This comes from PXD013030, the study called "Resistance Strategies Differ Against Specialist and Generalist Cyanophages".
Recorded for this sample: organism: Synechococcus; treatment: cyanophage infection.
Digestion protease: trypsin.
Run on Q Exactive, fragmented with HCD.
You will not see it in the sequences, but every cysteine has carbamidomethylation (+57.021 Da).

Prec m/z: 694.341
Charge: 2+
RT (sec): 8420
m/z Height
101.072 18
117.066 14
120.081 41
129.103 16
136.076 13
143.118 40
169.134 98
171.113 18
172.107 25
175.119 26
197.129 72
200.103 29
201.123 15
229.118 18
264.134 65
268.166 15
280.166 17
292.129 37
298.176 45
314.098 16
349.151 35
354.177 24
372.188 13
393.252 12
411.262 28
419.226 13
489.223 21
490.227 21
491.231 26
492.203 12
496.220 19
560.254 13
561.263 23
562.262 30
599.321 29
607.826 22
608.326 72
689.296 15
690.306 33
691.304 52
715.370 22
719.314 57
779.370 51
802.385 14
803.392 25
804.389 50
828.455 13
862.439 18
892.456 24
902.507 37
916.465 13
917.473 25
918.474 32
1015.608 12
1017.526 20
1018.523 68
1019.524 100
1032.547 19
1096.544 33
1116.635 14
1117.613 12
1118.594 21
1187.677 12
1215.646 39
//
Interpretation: unidentified